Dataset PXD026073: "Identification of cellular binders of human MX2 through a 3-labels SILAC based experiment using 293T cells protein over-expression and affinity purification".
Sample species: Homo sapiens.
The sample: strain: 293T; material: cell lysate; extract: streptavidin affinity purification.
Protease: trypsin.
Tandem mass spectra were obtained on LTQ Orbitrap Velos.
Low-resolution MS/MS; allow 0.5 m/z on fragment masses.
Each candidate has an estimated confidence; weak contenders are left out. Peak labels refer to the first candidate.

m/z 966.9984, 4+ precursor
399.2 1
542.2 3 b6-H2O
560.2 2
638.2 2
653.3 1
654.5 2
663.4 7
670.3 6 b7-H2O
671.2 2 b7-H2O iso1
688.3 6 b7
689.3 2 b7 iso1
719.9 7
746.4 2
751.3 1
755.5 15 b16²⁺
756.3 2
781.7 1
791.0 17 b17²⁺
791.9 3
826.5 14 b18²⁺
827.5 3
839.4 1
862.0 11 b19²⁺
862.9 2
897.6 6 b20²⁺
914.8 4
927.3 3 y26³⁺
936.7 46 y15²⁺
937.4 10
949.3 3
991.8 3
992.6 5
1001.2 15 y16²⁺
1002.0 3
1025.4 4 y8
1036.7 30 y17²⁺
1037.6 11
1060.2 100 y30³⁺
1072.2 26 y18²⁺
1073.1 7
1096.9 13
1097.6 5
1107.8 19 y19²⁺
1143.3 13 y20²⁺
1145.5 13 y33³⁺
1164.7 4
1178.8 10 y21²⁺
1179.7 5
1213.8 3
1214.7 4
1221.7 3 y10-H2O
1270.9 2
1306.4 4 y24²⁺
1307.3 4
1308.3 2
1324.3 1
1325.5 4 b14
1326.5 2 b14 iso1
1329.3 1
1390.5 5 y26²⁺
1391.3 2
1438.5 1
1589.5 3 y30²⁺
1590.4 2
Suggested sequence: C[Carbamidomethyl]GTLGAQPDGEPAALAAAAAAEPPFYKDVWQVIVKPR
Certainty: 90%
PTMs: carbamidomethylation on C1
Calculated monoisotopic mass: 3863.9669 Da
Bond coverage: 13 of 36
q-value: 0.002
From protein: Insulin receptor substrate 4 (IRS4, O14654)
Protein positions: 206-242
Neutral mass: 3863.964 Da
Order not fixed by the main ion series: C1-L4, G5-Q7, P8-E11, P12-A13, L15-A16, P23-V29, W30-R37